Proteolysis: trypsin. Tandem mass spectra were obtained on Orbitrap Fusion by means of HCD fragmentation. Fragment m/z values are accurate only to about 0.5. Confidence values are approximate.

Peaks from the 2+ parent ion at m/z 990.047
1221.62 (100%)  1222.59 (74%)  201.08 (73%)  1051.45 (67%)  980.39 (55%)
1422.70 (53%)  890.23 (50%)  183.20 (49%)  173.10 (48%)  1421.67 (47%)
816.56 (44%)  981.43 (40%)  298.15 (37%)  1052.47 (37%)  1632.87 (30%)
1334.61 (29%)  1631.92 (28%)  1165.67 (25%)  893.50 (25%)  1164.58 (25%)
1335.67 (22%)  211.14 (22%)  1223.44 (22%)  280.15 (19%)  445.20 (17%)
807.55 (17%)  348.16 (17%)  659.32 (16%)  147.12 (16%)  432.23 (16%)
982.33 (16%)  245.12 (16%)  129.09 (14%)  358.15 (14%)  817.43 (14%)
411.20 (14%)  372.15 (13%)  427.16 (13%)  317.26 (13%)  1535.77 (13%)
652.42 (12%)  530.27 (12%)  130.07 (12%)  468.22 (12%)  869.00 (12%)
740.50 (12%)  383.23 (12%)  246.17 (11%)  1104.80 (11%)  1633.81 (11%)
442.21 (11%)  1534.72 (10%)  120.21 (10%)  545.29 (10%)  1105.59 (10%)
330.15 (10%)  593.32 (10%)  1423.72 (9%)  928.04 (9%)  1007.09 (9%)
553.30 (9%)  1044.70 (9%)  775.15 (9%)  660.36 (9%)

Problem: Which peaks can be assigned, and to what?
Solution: 147.12 is y1 +K | 317.26 is y3 +AV | 432.23 is y4 +D | 545.29 is y5 +L | 659.32 is y6 +N | 893.50 is y8 +SF | 980.39 is y9 +S | 1051.45 is y10 +A | 1164.58 is y11 +L | 1221.62 is y12 +G | 1334.61 is y13 +L | 1421.67 is y14 +S | 1534.72 is y15 +I | 1631.92 is y16 +P | 816.56 is y16^2 | 890.23 is y17^2 +F | 201.08 is b2 +TV | 348.16 is b3 +F | 445.20 is b4 +P | 129.09 is y1-H2O | 807.55 is y16-H2O^2 | 183.20 is b2-H2O | 330.15 is b3-H2O | 427.16 is b4-H2O | 740.50 is b7-H2O | 173.10 is a2 | 530.27 is a5 | 120.21 is imm. F | 660.36 is y6 13C | 1052.47 is y10 13C | 1222.59 is y12 13C | 1335.67 is y13 13C | 1422.70 is y14 13C | 1632.87 is y16 13C

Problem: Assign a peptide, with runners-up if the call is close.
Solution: TVFPISLGLASSFNLDAVK
Conf.: 99%
Competing matches: none

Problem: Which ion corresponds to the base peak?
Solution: What appears at m/z 1221.62 is y12, namely the last 12 residues (GLASSFNLDAVK), charge 1+.